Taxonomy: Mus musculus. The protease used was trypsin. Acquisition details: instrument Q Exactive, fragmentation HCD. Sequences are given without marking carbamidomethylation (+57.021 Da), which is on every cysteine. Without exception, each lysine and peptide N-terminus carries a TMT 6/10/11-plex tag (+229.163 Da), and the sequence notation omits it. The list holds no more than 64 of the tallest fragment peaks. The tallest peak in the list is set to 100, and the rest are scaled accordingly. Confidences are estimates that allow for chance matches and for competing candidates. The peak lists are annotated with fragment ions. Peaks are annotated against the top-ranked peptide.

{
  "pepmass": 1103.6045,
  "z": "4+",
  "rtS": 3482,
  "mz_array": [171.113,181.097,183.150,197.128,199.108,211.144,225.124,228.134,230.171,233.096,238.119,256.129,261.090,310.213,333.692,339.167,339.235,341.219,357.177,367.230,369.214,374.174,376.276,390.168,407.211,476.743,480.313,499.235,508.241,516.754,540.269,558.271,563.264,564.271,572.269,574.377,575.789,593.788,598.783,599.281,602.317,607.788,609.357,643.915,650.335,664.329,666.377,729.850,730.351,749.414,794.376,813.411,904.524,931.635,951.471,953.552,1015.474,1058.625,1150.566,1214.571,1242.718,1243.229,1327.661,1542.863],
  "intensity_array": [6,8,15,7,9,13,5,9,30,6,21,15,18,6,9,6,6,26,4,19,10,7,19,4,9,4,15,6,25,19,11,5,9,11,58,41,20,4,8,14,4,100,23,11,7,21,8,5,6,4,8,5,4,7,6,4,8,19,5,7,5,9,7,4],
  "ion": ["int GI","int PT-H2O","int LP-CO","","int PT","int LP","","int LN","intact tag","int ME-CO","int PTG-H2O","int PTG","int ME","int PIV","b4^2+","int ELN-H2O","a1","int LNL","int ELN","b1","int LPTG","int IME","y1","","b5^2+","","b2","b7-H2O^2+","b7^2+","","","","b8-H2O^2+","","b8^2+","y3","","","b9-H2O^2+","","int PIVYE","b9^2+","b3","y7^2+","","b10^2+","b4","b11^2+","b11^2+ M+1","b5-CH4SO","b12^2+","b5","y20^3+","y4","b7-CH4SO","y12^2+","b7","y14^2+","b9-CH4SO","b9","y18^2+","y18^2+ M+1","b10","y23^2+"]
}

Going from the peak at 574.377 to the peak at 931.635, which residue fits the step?
That is a gap of 357.258, so it matches lysine (K) with a TMT 6/10/11-plex tag (residue mass 357.258).

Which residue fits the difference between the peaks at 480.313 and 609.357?
The match is glutamate (E): gap 129.044, residue mass 129.043.

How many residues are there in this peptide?
The peptide is 33 residues long.

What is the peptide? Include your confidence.
HLEGM[+15.9949]SDQAIMELNLPTGIPIVYELDQNLKPTK
ID confidence: 0.99